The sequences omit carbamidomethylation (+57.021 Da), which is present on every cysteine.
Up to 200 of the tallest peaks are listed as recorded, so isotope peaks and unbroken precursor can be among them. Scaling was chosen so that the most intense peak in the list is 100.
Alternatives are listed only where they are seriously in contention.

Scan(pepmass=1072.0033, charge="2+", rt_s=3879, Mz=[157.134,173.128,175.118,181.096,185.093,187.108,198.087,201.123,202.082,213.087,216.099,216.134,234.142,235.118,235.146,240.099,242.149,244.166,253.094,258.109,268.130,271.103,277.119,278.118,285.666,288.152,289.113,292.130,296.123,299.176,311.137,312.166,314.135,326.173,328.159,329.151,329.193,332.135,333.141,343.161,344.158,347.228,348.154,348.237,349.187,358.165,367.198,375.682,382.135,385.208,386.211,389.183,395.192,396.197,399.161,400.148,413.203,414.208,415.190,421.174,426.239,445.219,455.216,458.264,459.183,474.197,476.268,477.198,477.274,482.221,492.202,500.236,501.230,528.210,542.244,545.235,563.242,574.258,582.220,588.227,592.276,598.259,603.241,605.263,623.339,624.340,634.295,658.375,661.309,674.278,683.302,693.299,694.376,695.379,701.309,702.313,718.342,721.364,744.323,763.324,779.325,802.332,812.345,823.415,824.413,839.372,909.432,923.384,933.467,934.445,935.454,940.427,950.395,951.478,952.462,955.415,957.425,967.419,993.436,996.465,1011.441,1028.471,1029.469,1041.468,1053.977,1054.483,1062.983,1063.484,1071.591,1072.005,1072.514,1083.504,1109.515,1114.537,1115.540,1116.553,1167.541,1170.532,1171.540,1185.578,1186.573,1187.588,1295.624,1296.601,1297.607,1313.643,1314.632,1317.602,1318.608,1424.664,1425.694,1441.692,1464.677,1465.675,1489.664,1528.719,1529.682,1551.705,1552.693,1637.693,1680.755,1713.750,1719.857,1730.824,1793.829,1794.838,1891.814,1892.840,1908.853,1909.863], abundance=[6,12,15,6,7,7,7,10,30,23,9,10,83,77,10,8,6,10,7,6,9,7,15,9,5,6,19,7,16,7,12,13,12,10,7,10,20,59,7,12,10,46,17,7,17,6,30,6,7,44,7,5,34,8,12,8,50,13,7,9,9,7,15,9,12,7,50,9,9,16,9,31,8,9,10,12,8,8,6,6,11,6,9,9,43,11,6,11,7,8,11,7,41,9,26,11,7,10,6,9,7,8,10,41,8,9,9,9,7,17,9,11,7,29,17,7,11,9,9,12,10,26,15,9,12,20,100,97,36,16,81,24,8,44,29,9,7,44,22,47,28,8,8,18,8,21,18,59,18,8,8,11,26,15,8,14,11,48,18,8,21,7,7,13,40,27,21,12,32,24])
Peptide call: HPDLESFFSSSSTGSTFPGR, high
Molecular formula: C94H135N25O33
Theoretical neutral mass: 2141.9654 Da
Share of listed intensity explained: 33%
Backbone bonds with an ion: 14 of 19
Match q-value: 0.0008
Protein: Fibrinogen alpha chain (FGA, A0A6J2DLB9)
Neutral mass: 2141.992 Da
Ion assignments: 175.118 -> y1; 329.193 -> y3; 476.268 -> y4; 721.364 -> y7; 909.432 -> y9; 996.465 -> y10; 1083.504 -> y11; 1170.532 -> y12; 1317.602 -> y13; 1464.677 -> y14; 1551.705 -> y15; 1680.755 -> y16; 1793.829 -> y17; 1908.853 -> y18; 235.118 -> b2; 592.276 -> b5; 574.258 -> b10++; 312.166 -> y3-NH3; 1891.814 -> y18-NH3; 332.135 -> b3-H2O; 445.219 -> b4-H2O; 955.415 -> b8-H2O; 1062.983 -> precursor-H2O++; 326.173 -> internal-PDL; 333.141 -> internal-SSTG; 455.216 -> internal-PDLE; 542.244 -> internal-PDLES; 477.274 -> y4 iso1; 1063.484 -> precursor-H2O++ iso1; 1171.540 -> y12 iso1; 1318.608 -> y13 iso1; 1465.675 -> y14 iso1; 1794.838 -> y17 iso1; 1909.863 -> y18 iso1

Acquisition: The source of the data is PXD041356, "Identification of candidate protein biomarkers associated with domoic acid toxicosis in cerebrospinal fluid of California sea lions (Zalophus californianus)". Sample: Zalophus californianus. Conditions of this sample: material: cerebrospinal fluid; setting: stranded animals in rehabilitation, collected post-mortem. Protein digestion was performed with trypsin. Spectra were acquired on Orbitrap Fusion Lumos.